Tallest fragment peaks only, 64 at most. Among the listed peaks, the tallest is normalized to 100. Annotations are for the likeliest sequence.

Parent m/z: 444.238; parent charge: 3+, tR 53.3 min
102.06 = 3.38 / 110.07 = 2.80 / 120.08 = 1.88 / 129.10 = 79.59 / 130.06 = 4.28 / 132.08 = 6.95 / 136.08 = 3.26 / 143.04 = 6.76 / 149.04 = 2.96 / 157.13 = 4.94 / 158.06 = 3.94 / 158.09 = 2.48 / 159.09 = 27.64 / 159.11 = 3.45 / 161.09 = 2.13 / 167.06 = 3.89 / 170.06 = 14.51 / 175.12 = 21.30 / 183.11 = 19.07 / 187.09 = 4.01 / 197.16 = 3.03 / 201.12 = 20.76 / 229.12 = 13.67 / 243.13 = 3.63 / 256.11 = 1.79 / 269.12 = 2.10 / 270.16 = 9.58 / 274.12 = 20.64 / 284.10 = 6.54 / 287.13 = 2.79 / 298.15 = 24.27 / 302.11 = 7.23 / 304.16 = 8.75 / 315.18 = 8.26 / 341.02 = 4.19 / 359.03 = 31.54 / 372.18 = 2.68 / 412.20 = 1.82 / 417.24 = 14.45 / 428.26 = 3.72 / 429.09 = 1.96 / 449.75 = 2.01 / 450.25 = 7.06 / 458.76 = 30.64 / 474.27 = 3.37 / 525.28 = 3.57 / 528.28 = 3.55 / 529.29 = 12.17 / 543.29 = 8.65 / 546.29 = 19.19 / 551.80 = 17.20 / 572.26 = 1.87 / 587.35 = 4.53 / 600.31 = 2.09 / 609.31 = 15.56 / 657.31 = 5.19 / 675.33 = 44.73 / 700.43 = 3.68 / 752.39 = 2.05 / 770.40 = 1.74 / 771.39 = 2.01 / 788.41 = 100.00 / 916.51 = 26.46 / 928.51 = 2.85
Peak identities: 175.12 is y1 +R, 304.16 is y2 +E, 417.24 is y3 +L, 546.29 is y4 +E, 675.33 is y5 +E, 788.41 is y6 +L, 916.51 is y7 +K, 458.76 is y7²⁺, 551.80 is y8²⁺ +W, 609.31 is y9²⁺ +D, 229.12 is b2 +LD, 543.29 is b4 +WK, 158.09 is y1-NH3, 287.13 is y2-NH3, 528.28 is y4-H2O, 657.31 is y5-H2O, 770.40 is y6-H2O, 771.39 is y6-NH3, 449.75 is y7-H2O²⁺, 450.25 is y7-NH3²⁺, 600.31 is y9-H2O²⁺, 525.28 is b4-H2O, 201.12 is a2, 243.13 is internal-LE, 274.12 is internal-DW-CO, 302.11 is internal-DW, 315.18 is internal-WK, 372.18 is internal-LEE, 428.26 is internal-WKL, 102.06 is imm(E), 159.09 is imm(W)
Likeliest peptide: LDWKLEELER (confidence 99%)
Modifications: none
Monoisotopic mass: 1329.6929 Da
Explained intensity: 62%
Bonds covered: 9 of 9
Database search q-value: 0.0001
Protein's organism: Moorella thermoacetica
Neutral mass: 1329.692 Da

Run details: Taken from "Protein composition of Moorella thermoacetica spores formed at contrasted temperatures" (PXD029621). Organism(s): Moorella thermoacetica ATCC 39073. The sample: strain: ATCC 39073; material: spores; treatment: sporulation at 55 °C; medium: meat liver agar; extract: total spore protein extract. The protein sample was treated with trypsin for digestion. Spectra were recorded on Exactive Plus using HCD fragmentation.